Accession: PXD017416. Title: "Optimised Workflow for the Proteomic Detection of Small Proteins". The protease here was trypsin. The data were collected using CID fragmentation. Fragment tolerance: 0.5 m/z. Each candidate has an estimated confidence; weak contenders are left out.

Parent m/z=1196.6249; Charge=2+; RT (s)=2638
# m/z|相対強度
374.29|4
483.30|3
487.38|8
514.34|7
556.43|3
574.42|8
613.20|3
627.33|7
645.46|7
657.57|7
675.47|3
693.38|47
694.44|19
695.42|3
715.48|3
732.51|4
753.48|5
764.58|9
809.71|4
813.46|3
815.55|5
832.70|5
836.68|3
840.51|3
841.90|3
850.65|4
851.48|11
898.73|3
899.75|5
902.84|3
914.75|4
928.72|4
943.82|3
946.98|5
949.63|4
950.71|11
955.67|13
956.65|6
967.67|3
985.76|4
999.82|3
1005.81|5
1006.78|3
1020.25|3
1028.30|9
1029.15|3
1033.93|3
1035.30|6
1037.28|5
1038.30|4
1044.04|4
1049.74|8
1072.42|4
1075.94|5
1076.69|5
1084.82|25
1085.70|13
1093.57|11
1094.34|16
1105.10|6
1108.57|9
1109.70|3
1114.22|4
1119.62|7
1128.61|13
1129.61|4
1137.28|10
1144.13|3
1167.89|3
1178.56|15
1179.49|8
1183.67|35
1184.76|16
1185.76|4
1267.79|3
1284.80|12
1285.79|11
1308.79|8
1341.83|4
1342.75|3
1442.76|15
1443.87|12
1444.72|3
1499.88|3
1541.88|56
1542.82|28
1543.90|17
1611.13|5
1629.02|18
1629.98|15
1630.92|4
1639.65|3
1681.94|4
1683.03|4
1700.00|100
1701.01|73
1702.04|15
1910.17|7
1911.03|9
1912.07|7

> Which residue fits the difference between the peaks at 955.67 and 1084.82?
A residue mass of 129.04, that of glutamate (E), matches the observed gap of 129.15.

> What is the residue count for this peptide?
Length: 23 residues.

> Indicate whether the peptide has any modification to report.
No.

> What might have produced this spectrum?
LAQIGNRSDEVTGTVSAPIYLST
Probability correct: 99%

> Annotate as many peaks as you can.
y6-18: 675.47
y6: 693.38
y6+i: 694.44
b7: 753.48
y7: 764.58
b8: 840.51
y8: 851.48
y17^2: 898.73
y9: 950.71
b9: 955.67
b9+i: 956.65
b10: 1084.82
b10+i: 1085.70
y11: 1108.57
y11+i: 1109.70
b22^2: 1137.28
b11: 1183.67
b11+i: 1184.76
b12-17: 1267.79
b12: 1284.80
b12+i: 1285.79
y13: 1308.79
b13: 1341.83
b13+i: 1342.75
b14: 1442.76
b14+i: 1443.87
b15: 1541.88
b15+i: 1542.82
b16: 1629.02
b16+i: 1629.98
b17-18: 1681.94
b17: 1700.00
b17+i: 1701.01

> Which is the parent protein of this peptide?
Cystathionine gamma-synthase/O-acetylhomoserine (thiol)-lyase (metI, O31631), residues 9 to 31.

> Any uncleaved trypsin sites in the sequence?
The count is 1, after R7.